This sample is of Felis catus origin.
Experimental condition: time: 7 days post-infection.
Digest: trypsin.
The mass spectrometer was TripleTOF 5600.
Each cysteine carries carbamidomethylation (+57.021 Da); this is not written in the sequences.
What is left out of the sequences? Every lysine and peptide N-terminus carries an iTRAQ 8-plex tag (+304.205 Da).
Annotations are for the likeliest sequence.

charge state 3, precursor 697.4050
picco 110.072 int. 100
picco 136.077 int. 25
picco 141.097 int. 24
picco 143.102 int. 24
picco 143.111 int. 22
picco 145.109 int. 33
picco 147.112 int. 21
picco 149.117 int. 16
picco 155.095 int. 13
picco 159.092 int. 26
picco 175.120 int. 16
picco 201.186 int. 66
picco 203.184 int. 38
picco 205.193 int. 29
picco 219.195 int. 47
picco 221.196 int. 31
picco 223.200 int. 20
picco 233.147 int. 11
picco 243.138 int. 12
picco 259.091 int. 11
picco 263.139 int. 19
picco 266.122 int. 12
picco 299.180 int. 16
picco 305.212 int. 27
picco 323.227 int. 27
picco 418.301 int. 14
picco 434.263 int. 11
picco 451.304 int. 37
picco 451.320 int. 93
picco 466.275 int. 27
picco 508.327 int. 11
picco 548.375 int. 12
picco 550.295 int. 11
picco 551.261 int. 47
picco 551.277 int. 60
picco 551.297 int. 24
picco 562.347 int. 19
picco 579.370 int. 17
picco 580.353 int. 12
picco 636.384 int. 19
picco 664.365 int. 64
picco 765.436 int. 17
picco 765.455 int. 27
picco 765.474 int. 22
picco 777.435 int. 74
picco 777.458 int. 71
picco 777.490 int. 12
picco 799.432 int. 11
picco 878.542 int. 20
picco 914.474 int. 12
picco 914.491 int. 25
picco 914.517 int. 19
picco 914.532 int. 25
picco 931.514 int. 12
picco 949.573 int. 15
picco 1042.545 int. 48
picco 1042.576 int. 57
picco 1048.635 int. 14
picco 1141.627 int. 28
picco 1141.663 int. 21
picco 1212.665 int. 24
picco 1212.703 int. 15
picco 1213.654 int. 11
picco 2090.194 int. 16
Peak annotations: 451.320 (y1), 579.370 (y2), 765.455 (y3), 878.542 (y4), 949.573 (y5), 1048.635 (y6), 551.277 (b2), 664.365 (b3), 777.458 (b4), 914.517 (b5), 1042.576 (b6), 1141.627 (b7), 1212.665 (b8), 562.347 (y2-NH3), 580.353 (y7-NH3^2+), 2090.194 (precursor), 110.072 (immonium H), 159.092 (immonium W), 305.212 (intact tag)
Peptide call: MDILHQVAIWQK
ID confidence: 0.99
PTMs: only the fixed ones
Intensity explained: 40%
Backbone bonds with an ion: 10 of 11
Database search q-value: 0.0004
Organism: Felis catus
Order taken from the database: M1-D2